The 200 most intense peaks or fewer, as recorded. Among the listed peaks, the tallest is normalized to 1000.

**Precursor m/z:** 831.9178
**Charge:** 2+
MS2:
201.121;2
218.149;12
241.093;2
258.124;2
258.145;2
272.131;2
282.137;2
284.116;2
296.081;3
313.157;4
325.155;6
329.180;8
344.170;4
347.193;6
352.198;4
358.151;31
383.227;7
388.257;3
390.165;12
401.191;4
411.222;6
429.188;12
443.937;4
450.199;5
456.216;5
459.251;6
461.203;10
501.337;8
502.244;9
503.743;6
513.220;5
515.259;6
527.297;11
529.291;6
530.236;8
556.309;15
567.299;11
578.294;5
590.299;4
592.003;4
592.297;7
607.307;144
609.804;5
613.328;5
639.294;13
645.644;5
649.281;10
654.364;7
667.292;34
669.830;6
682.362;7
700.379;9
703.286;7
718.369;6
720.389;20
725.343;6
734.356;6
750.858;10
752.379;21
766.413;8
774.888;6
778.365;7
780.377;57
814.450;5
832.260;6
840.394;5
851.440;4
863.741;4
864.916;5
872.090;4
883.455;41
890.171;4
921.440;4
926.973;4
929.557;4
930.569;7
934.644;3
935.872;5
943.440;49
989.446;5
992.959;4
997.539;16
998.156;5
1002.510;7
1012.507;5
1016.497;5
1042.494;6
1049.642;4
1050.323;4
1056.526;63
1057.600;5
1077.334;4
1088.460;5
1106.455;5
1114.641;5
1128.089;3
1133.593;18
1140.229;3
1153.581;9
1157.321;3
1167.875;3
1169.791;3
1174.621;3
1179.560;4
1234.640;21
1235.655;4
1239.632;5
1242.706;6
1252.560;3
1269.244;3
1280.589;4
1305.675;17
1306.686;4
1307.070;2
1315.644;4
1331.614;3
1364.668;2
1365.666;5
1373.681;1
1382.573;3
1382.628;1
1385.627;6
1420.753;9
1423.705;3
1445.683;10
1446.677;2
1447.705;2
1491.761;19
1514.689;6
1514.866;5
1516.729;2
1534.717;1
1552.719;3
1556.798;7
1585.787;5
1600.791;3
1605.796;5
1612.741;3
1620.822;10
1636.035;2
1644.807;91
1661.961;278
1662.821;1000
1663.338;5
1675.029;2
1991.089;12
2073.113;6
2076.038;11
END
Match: GNWATHIYIPYEAK
Estimated probability: 0.99
Modified residues: none; Elemental formula: C79H111N19O21; Precursor mass error: +0.5 ppm; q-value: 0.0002; Measured neutral mass: 1661.821 Da; Residues whose order the peaks leave open: none
Peak identities: 201.12 is y2-NH3 | 218.15 is y2 | 329.18 is y3-H2O | 347.19 is y3 | 352.20 is internal THI | 358.15 is b3 | 390.17 is internal PYE | 401.19 is a4 | 429.19 is b4 | 461.20 is internal PYEA | 515.26 is internal THIY | 527.30 is internal HIYI | 530.24 is b5 | 567.30 is y9(2+) | 607.31 is y5 | 639.29 is a6 | 649.28 is b6-H2O | 667.29 is b6 | 720.39 is y6 | 752.38 is a7 | 780.38 is b7 | 883.46 is y7 | 943.44 is b8 | 1056.53 is b9 | 1133.59 is y9 | 1153.58 is b10 | 1234.64 is y10 | 1305.68 is y11 | 1306.69 is y11 iso1 | 1445.68 is b12 | 1446.68 is b12 iso1 | 1491.76 is y12 | 1516.73 is b13 | 1605.80 is y13 | 1662.82 is p

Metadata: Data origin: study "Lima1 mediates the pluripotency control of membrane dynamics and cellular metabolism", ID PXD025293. Sampled organism(s): Mus musculus. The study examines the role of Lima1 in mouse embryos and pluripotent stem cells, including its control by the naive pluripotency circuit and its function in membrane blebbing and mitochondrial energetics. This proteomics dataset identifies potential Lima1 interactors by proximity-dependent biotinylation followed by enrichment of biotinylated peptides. Sample details: treatment: proximity-dependent biotinylation of Lima1 interactors; extract: anti-biotin antibody enrichment of biotinylated peptides. The protease used was trypsin. Which instrument? timsTOF Pro. Peaks come from MaxQuant's processed lists, in which most multiply charged fragments are given as 1+.